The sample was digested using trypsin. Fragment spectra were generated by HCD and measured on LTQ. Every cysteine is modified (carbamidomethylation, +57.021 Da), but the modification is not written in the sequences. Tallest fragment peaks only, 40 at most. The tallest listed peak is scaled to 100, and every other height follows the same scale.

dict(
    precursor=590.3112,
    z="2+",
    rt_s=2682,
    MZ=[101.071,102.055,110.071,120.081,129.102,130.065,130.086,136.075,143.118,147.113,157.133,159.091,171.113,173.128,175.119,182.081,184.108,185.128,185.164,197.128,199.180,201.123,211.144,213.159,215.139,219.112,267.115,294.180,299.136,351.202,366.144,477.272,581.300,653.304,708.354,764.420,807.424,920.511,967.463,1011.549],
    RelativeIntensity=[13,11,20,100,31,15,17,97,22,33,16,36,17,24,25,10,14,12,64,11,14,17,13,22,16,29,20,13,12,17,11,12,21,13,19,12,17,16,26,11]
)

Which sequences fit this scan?
QMLVELDGFK
Confidence in the match: secure
Could also be: n/a

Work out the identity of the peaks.
- y1, 147.113
- y2, 294.180
- y3, 351.202
- y6, 708.354
- y7, 807.424
- y8, 920.511
- y1-H2O, 129.102
- y1-NH3, 130.086
- a1, 101.071
- p-H2O^2, 581.300
- imm E, 102.055
- imm F, 120.081

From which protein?
ATP-dependent zinc metalloprotease FTSH 4, mitochondrial (FTSH4, O80983), residues 349 to 358 (shared; other genes: 2).

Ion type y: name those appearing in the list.
y1, y2, y3, y6, y7 and y8.